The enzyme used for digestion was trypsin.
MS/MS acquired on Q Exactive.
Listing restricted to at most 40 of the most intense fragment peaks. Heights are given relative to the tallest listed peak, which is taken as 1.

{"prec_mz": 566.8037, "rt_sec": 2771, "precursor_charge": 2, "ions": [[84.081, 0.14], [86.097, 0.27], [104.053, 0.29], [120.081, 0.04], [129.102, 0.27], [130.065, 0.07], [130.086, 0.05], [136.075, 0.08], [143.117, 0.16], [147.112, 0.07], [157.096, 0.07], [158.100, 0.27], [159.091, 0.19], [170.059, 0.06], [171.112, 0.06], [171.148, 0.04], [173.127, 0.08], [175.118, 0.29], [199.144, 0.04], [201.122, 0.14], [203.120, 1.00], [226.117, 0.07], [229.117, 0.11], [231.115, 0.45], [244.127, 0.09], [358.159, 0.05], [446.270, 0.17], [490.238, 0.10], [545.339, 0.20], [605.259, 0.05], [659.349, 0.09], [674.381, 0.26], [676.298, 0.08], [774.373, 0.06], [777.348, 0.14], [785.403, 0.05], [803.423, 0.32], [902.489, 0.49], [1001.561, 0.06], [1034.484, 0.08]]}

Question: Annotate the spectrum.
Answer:
175.118 y1 +R
446.270 y4 +GTL
545.339 y5 +V
674.381 y6 +E
803.423 y7 +E
902.489 y8 +V
1001.561 y9 +V
231.115 b2 +MV
203.120 a2
129.102 internal-VG-28
157.096 internal-VG
171.148 internal-VV-28
199.144 internal-VV
201.122 internal-VE-28
229.117 internal-VE
358.159 internal-VEE
86.097 immonium L/I
104.053 immonium M

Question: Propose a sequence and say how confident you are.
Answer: MVVEEVGTLR (prob. 0.99)

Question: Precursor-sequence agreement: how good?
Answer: The calculated m/z is 566.8052, so the error is -2.6 ppm.